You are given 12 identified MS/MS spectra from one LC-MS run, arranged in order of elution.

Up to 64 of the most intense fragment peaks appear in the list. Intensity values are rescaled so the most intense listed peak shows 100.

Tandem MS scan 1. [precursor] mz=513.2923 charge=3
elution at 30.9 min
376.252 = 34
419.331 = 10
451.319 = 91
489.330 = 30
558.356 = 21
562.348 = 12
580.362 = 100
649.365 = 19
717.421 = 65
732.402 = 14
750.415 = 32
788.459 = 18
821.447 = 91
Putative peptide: [TMTpro]-ALC[Carbamidomethyl]TAHEK[TMTpro] (99%)
Marked peaks:
376.252 = 34 [b1]
419.331 = 10 [unassigned]
451.319 = 91 [y1]
489.330 = 30 [b2]
558.356 = 21 [unassigned]
562.348 = 12 [y2-H2O]
580.362 = 100 [y2]
649.365 = 19 [b3]
717.421 = 65 [y3]
732.402 = 14 [b4-H2O]
750.415 = 32 [b4]
788.459 = 18 [y4]
821.447 = 91 [b5]

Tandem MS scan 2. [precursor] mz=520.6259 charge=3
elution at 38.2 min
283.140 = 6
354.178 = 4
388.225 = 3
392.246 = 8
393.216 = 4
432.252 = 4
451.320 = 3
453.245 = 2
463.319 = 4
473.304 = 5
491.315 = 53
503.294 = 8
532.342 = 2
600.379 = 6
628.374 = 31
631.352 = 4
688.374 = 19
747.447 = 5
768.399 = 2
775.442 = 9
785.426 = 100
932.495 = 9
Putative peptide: [TMTpro]-SVHFPGQAVGTR (99%)
Marked peaks:
283.140 = 6 [internal PGQ]
354.178 = 4 [internal PGQA]
388.225 = 3 [b4^2]
392.246 = 8 [b1]
393.216 = 4 [y8^2]
432.252 = 4 [y4]
451.320 = 3 [unassigned]
453.245 = 2 [internal PGQAV]
463.319 = 4 [a2]
473.304 = 5 [b2-H2O]
491.315 = 53 [b2]
503.294 = 8 [y5]
532.342 = 2 [unassigned]
600.379 = 6 [a3]
628.374 = 31 [b3]
631.352 = 4 [y6]
688.374 = 19 [y7]
747.447 = 5 [a4]
768.399 = 2 [y8-NH3]
775.442 = 9 [b4]
785.426 = 100 [y8]
932.495 = 9 [y9]

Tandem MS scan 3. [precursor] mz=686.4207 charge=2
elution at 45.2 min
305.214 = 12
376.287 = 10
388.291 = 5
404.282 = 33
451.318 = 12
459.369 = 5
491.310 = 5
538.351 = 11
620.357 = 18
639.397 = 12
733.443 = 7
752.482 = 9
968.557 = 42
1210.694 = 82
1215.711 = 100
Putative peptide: [TMTpro]-VSELTSK[TMTpro] (99%)
Marked peaks:
305.214 = 12 [whole tag]
376.287 = 10 [a1]
388.291 = 5 [unassigned]
404.282 = 33 [b1]
451.318 = 12 [y1]
459.369 = 5 [unassigned]
491.310 = 5 [b2]
538.351 = 11 [y2]
620.357 = 18 [b3]
639.397 = 12 [y3]
733.443 = 7 [b4]
752.482 = 9 [y4]
968.557 = 42 [y6]
1210.694 = 82 [unassigned]
1215.711 = 100 [unassigned]

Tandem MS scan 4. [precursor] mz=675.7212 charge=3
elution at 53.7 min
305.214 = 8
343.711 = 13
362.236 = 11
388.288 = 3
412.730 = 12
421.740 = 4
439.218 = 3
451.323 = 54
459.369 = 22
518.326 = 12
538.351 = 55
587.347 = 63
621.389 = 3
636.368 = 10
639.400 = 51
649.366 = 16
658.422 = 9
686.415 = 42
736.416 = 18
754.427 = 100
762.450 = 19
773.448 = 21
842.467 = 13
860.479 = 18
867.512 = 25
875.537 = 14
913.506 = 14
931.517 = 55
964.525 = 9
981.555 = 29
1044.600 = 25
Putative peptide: [TMTpro]-GPQVSSALNLDTSK[TMTpro] (99%)
Marked peaks:
305.214 = 8 [whole tag]
343.711 = 13 [unassigned]
362.236 = 11 [b1]
388.288 = 3 [unassigned]
412.730 = 12 [unassigned]
421.740 = 4 [unassigned]
439.218 = 3 [unassigned]
451.323 = 54 [y1]
459.369 = 22 [unassigned]
518.326 = 12 [unassigned]
538.351 = 55 [y2]
587.347 = 63 [b3]
621.389 = 3 [y3-H2O]
636.368 = 10 [unassigned]
639.400 = 51 [y3]
649.366 = 16 [unassigned]
658.422 = 9 [a4]
686.415 = 42 [b4]
736.416 = 18 [y4-H2O]
754.427 = 100 [y4]
762.450 = 19 [unassigned]
773.448 = 21 [b5]
842.467 = 13 [b6-H2O]
860.479 = 18 [b6]
867.512 = 25 [y5]
875.537 = 14 [unassigned]
913.506 = 14 [b7-H2O]
931.517 = 55 [b7]
964.525 = 9 [y6-NH3]
981.555 = 29 [y6]
1044.600 = 25 [b8]

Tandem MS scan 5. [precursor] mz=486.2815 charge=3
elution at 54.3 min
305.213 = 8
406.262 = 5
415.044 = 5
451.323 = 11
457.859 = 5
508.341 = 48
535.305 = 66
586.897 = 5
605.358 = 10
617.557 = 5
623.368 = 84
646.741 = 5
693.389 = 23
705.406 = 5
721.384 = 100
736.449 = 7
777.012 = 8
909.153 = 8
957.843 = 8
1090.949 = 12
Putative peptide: [TMTpro]-TEWLDGK[TMTpro] (99%)
Marked peaks:
305.213 = 8 [whole tag]
406.262 = 5 [b1]
415.044 = 5 [unassigned]
451.323 = 11 [y1]
457.859 = 5 [unassigned]
508.341 = 48 [y2]
535.305 = 66 [b2]
586.897 = 5 [unassigned]
605.358 = 10 [y3-H2O]
617.557 = 5 [unassigned]
623.368 = 84 [y3]
646.741 = 5 [unassigned]
693.389 = 23 [a3]
705.406 = 5 [unassigned]
721.384 = 100 [b3]
736.449 = 7 [y4]
777.012 = 8 [unassigned]
909.153 = 8 [unassigned]
957.843 = 8 [unassigned]
1090.949 = 12 [unassigned]

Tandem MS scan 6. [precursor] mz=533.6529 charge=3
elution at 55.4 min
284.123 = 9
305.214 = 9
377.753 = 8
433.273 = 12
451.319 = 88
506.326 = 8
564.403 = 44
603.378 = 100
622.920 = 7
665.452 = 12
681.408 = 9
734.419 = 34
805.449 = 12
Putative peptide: [TMTpro]-GAVAMAETLK[TMTpro] (99%)
Marked peaks:
284.123 = 9 [unassigned]
305.214 = 9 [whole tag]
377.753 = 8 [unassigned]
433.273 = 12 [b2]
451.319 = 88 [y1]
506.326 = 8 [unassigned]
564.403 = 44 [y2]
603.378 = 100 [b4]
622.920 = 7 [unassigned]
665.452 = 12 [y3]
681.408 = 9 [unassigned]
734.419 = 34 [b5]
805.449 = 12 [b6]

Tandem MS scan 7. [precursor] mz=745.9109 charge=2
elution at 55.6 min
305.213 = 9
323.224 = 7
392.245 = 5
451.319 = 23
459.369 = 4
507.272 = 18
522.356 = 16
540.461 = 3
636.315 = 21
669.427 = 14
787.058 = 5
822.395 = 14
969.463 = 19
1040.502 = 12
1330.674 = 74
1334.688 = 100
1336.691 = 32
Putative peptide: [TMTpro]-SDEWFAK[TMTpro] (99%)
Marked peaks:
305.213 = 9 [whole tag]
323.224 = 7 [unassigned]
392.245 = 5 [b1]
451.319 = 23 [y1]
459.369 = 4 [unassigned]
507.272 = 18 [b2]
522.356 = 16 [y2]
540.461 = 3 [unassigned]
636.315 = 21 [b3]
669.427 = 14 [y3]
787.058 = 5 [unassigned]
822.395 = 14 [b4]
969.463 = 19 [b5]
1040.502 = 12 [b6]
1330.674 = 74 [unassigned]
1334.688 = 100 [unassigned]
1336.691 = 32 [unassigned]

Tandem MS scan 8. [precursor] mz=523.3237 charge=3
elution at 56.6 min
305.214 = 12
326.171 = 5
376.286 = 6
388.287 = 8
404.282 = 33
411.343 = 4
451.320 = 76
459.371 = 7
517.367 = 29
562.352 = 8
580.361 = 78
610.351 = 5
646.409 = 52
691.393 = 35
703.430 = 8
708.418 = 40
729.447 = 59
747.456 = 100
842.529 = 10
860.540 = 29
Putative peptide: [TMTpro]-VLETLQEK[TMTpro] (99%)
Marked peaks:
305.214 = 12 [whole tag]
326.171 = 5 [unassigned]
376.286 = 6 [a1]
388.287 = 8 [unassigned]
404.282 = 33 [b1]
411.343 = 4 [unassigned]
451.320 = 76 [y1]
459.371 = 7 [unassigned]
517.367 = 29 [b2]
562.352 = 8 [y2-H2O]
580.361 = 78 [y2]
610.351 = 5 [unassigned]
646.409 = 52 [b3]
691.393 = 35 [y3-NH3]
703.430 = 8 [unassigned]
708.418 = 40 [y3]
729.447 = 59 [b4-H2O]
747.456 = 100 [b4]
842.529 = 10 [b5-H2O]
860.540 = 29 [b5]

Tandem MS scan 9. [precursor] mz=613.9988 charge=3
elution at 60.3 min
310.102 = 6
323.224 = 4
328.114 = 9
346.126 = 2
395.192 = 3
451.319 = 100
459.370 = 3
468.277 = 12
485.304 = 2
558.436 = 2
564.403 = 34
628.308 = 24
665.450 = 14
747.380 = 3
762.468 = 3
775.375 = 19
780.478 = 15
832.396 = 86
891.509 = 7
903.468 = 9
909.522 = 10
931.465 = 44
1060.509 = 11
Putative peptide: [TMTpro]-YC[Carbamidomethyl]FGVEDTLK[TMTpro] (99%)
Marked peaks:
310.102 = 6 [unassigned]
323.224 = 4 [unassigned]
328.114 = 9 [internal EDT-H2O]
346.126 = 2 [internal EDT]
395.192 = 3 [unassigned]
451.319 = 100 [y1]
459.370 = 3 [unassigned]
468.277 = 12 [b1]
485.304 = 2 [unassigned]
558.436 = 2 [unassigned]
564.403 = 34 [y2]
628.308 = 24 [b2]
665.450 = 14 [y3]
747.380 = 3 [a3]
762.468 = 3 [y4-H2O]
775.375 = 19 [b3]
780.478 = 15 [y4]
832.396 = 86 [b4]
891.509 = 7 [y5-H2O]
903.468 = 9 [a5]
909.522 = 10 [y5]
931.465 = 44 [b5]
1060.509 = 11 [b6]

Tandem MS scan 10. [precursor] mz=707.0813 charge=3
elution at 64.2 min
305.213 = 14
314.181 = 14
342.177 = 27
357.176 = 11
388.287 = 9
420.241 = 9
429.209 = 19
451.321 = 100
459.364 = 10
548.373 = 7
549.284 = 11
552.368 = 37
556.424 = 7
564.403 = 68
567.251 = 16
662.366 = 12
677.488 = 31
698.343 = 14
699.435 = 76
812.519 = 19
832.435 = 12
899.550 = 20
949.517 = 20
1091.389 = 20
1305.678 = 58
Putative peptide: [TMTpro]-DEITSVLQDHLIK[TMTpro] (99%)
Marked peaks:
305.213 = 14 [whole tag]
314.181 = 14 [unassigned]
342.177 = 27 [unassigned]
357.176 = 11 [internal LQD]
388.287 = 9 [unassigned]
420.241 = 9 [b1]
429.209 = 19 [unassigned]
451.321 = 100 [y1]
459.364 = 10 [unassigned]
548.373 = 7 [unassigned]
549.284 = 11 [b2]
552.368 = 37 [unassigned]
556.424 = 7 [unassigned]
564.403 = 68 [y2]
567.251 = 16 [unassigned]
662.366 = 12 [b3]
677.488 = 31 [y3]
698.343 = 14 [unassigned]
699.435 = 76 [unassigned]
812.519 = 19 [unassigned]
832.435 = 12 [b5-H2O]
899.550 = 20 [unassigned]
949.517 = 20 [b6]
1091.389 = 20 [unassigned]
1305.678 = 58 [b9]

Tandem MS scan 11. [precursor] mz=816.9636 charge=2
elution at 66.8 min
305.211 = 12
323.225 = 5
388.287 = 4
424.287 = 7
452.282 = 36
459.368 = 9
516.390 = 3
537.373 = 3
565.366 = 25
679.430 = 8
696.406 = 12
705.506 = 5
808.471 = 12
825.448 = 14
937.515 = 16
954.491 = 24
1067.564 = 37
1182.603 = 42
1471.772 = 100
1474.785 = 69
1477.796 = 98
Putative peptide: [TMTpro]-FIMEELDK[TMTpro] (99%)
Marked peaks:
305.211 = 12 [unassigned]
323.225 = 5 [unassigned]
388.287 = 4 [unassigned]
424.287 = 7 [a1]
452.282 = 36 [b1]
459.368 = 9 [unassigned]
516.390 = 3 [unassigned]
537.373 = 3 [a2]
565.366 = 25 [b2]
679.430 = 8 [y3]
696.406 = 12 [b3]
705.506 = 5 [unassigned]
808.471 = 12 [y4]
825.448 = 14 [b4]
937.515 = 16 [y5]
954.491 = 24 [b5]
1067.564 = 37 [unassigned]
1182.603 = 42 [b7]
1471.772 = 100 [unassigned]
1474.785 = 69 [unassigned]
1477.796 = 98 [unassigned]

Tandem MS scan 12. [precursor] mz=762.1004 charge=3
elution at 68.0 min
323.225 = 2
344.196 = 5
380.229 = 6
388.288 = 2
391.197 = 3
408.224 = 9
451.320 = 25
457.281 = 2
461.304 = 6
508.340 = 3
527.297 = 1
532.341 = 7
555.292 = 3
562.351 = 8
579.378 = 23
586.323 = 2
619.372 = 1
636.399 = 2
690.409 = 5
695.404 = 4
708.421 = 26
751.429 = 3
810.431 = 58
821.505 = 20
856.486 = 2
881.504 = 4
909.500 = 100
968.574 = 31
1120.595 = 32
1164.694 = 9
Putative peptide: [TMTpro]-GVAYDVPNPVFLEQK[TMTpro] (99%)
Marked peaks:
323.225 = 2 [unassigned]
344.196 = 5 [internal PVF]
380.229 = 6 [unassigned]
388.288 = 2 [unassigned]
391.197 = 3 [unassigned]
408.224 = 9 [internal VPNP]
451.320 = 25 [y1]
457.281 = 2 [internal PVFL]
461.304 = 6 [b2]
508.340 = 3 [unassigned]
527.297 = 1 [unassigned]
532.341 = 7 [b3]
555.292 = 3 [internal PNPVF]
562.351 = 8 [y2-NH3]
579.378 = 23 [y2]
586.323 = 2 [internal PVFLE]
619.372 = 1 [unassigned]
636.399 = 2 [unassigned]
690.409 = 5 [y3-H2O]
695.404 = 4 [b4]
708.421 = 26 [y3]
751.429 = 3 [unassigned]
810.431 = 58 [b5]
821.505 = 20 [y4]
856.486 = 2 [unassigned]
881.504 = 4 [a6]
909.500 = 100 [b6]
968.574 = 31 [y5]
1120.595 = 32 [b8]
1164.694 = 9 [y7]

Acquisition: Organism of origin: Homo sapiens. Sample conditions: run type: fraction series; extract: whole proteome (no phospho-enrichment); tmt channels: vehicle (DMSO) or ALK inhibitor (AL1), monoculture or coculture with fibroblasts, 4 replicates each; fraction: 16. Protease: trypsin. Instrument: Q Exactive.